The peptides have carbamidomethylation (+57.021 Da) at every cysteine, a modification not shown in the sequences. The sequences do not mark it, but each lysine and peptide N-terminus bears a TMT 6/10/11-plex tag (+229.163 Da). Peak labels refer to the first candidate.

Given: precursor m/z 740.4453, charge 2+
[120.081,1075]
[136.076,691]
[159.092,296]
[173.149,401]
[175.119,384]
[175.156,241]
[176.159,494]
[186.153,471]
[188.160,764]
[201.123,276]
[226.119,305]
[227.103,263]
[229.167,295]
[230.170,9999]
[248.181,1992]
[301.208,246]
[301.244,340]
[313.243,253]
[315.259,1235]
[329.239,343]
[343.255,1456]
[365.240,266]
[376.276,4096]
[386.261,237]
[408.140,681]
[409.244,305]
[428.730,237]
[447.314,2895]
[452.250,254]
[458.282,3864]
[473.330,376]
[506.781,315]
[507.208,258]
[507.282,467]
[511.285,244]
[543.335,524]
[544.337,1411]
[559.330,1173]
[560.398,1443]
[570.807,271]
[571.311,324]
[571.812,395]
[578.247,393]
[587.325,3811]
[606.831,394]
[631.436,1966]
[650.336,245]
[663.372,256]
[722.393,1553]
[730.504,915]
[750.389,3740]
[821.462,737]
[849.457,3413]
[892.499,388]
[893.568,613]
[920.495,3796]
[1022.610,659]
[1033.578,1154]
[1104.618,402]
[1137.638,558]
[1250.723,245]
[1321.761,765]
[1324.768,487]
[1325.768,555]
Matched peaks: 376.276: y1 +K | 447.314: y2 +A | 560.398: y3 +I | 631.436: y4 +A | 730.504: y5 +V | 893.568: y6 +Y | 1022.610: y7 +E | 1137.638: y8 +D | 343.255: b1 +L | 458.282: b2 +D | 587.325: b3 +E | 750.389: b4 +Y | 849.457: b5 +V | 920.495: b6 +A | 1033.578: b7 +I | 1104.618: b8 +A | 315.259: a1 | 559.330: a3 | 722.393: a4 | 821.462: a5 | 892.499: a6 | 408.140: internal DEY | 507.208: internal DEYV | 136.076: imm. Y | 230.170: whole tag
First choice: LDEYVAIAK (confidence 99%)
Modifications: only the fixed ones
Cleavages seen: 8 of 8
From protein: Rcor3 protein (Rcor3, B5DFE7)
Neutral mass: 1478.876 Da

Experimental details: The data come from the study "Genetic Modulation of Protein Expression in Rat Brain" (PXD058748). The analysed material came from Rattus norvegicus. The proteins were cleaved with trypsin. For these measurements the instrument was Orbitrap Fusion and fragmentation was done by HCD.